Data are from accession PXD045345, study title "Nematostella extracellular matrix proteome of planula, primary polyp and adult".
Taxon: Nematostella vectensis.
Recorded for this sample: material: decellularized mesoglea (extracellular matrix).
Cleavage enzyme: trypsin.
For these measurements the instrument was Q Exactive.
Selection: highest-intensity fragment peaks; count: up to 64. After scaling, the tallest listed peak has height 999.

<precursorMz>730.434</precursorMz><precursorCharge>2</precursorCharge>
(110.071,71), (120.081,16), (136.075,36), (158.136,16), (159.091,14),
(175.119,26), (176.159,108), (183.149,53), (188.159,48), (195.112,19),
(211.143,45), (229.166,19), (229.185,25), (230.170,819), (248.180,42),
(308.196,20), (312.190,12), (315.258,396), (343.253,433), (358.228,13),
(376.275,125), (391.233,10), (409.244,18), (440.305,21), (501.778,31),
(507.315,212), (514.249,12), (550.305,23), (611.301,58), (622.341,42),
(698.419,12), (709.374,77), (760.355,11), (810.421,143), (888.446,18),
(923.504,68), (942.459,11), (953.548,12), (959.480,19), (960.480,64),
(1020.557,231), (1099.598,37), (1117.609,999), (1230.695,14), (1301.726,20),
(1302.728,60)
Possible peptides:
1. [+229.1629]-IPPLTSDMK[+229.1629] - 0.99
Modified residues: a TMT 6/10/11-plex tag on the N-terminus and a TMT 6/10/11-plex tag on K9 | Explained intensity: 85% | Backbone bonds with an ion: 8 of 8 | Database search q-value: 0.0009 | Organism: Nematostella vectensis | Measured neutral mass: 1458.853 Da | Order taken from the database: none
Peak labels: 1117.609: y8, 230.170: tag ion, 343.253: b1, 315.258: a1, 1020.557: y7, 507.315: y2, 810.421: y5, 376.275: y1, 709.374: y4, 923.504: y6, 611.301: int. PPLTSD, 183.149: int. PL-CO, 211.143: int. PL, 622.341: y3, 1099.598: y8-H2O, 501.778: y7-H2O++, 550.305: y8-H2O++, 440.305: b2, 308.196: int. PPL, 195.112: int. PP, 409.244: int. PPLT, 312.190: int. PLT, 953.548: b7, 514.249: int. PLTSD